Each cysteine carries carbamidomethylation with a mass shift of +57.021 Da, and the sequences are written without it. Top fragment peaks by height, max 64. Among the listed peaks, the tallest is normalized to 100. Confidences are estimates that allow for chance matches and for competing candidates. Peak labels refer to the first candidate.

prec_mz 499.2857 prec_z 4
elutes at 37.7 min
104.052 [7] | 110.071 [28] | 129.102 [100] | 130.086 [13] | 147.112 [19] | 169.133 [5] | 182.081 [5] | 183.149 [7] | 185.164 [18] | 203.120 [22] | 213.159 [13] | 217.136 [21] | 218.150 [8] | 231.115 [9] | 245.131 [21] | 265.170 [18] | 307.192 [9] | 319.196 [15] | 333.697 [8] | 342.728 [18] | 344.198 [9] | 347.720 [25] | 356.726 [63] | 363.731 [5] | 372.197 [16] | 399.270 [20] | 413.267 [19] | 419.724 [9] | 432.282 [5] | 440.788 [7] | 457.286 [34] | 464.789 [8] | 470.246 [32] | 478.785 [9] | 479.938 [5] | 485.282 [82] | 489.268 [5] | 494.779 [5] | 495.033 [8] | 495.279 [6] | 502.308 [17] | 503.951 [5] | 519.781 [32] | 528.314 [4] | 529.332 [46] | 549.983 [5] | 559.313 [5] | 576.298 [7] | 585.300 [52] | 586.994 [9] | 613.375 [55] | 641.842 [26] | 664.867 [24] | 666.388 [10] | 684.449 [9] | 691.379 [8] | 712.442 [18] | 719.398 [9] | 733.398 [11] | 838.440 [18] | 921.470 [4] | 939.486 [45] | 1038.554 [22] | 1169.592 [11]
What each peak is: {"129.102": "y1-H2O", "485.282": "b5", "356.726": "b7²⁺", "613.375": "b6", "585.300": "y11²⁺", "529.332": "y5", "939.486": "y9", "457.286": "a5", "470.246": "y9²⁺", "519.781": "y10²⁺", "110.071": "immonium H", "641.842": "y12²⁺", "347.720": "b7-H2O²⁺", "664.867": "b13²⁺", "1038.554": "y10", "203.120": "internal MV-CO", "217.136": "internal IM-CO", "245.131": "internal IM", "413.267": "b8²⁺", "147.112": "y1", "712.442": "b7", "838.440": "y8", "185.164": "internal VI-CO", "265.170": "y5²⁺", "372.197": "b4", "319.196": "y3", "130.086": "y1-NH3", "213.159": "internal VI", "733.398": "b14²⁺", "1169.592": "y11", "666.388": "y6", "231.115": "internal MV", "478.785": "b9²⁺", "419.724": "y8²⁺", "307.192": "b6²⁺", "684.449": "a7", "344.198": "internal VIM", "218.150": "y2", "495.033": "parent-H2O⁴⁺ 13C", "691.379": "y13²⁺", "333.697": "y6²⁺", "576.298": "y11-H2O²⁺", "104.052": "immonium M", "432.282": "y4", "559.313": "b16³⁺", "489.268": "b14³⁺", "494.779": "parent-H2O⁴⁺", "503.951": "y14³⁺", "921.470": "y9-H2O"}
Match: RSAGIKVIMVTGDHPITAK (99%)
PTMs: none | Elemental formula: C87H152N26O25S | Theoretical neutral mass: 1993.1143 Da | Error: -0.3 ppm | Explained intensity: 89%

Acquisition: The material is from Homo sapiens. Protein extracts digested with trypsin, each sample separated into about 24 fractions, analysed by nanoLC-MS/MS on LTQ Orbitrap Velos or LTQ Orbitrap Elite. Frag. method: HCD.